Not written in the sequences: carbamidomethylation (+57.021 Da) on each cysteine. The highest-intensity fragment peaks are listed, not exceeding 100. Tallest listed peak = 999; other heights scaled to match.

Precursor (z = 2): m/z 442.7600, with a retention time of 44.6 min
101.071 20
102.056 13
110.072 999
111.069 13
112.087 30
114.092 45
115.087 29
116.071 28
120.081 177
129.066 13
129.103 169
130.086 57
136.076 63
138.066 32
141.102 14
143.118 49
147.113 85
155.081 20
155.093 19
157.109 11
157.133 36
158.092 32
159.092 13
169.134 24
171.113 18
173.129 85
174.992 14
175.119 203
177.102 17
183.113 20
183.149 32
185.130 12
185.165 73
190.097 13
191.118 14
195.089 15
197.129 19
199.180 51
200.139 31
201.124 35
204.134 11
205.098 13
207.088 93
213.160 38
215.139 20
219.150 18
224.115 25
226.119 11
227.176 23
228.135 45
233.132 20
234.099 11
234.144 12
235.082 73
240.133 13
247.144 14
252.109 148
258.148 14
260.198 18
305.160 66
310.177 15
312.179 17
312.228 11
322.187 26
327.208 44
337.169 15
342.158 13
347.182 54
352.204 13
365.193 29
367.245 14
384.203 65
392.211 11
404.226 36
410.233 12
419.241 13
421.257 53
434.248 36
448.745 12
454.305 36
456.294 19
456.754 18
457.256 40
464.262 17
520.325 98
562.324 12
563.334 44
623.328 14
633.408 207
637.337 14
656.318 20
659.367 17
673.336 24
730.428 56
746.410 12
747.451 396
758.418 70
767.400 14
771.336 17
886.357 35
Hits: {"HNLVVFR": 0.99}
PTMs: none
Molecular formula: C41H65N13O9
Precursor mass error: +3.0 ppm
Species: Homo sapiens
Peaks accounted for: {"110.072": "immonium H", "747.451": "y6", "633.408": "y5", "175.119": "y1", "120.081": "immonium F", "252.109": "b2", "520.325": "y4", "235.082": "b2-17", "185.165": "int LV-28", "305.160": "y2-17", "730.428": "y6-17", "347.182": "b3-18", "421.257": "y3", "228.135": "int NL", "563.334": "b5", "213.160": "int LV", "404.226": "y3-17", "434.248": "prec-17^2", "158.092": "y1-17", "200.139": "int NL-28", "112.087": "immonium R-17", "365.193": "b3", "322.187": "y2", "224.115": "a2", "219.150": "int VF-28", "464.262": "b4", "247.144": "int VF", "234.099": "b2-18", "157.109": "y1-18", "312.228": "int LVV"}

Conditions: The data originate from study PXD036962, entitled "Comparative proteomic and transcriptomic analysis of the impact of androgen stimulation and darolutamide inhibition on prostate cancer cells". The sample material stems from Homo sapiens. Experimental condition: strain: VCaP; material: prostate cancer cell line. Proteolytic enzyme: trypsin. Note that the data were acquired on Q Exactive Plus with HCD fragmentation.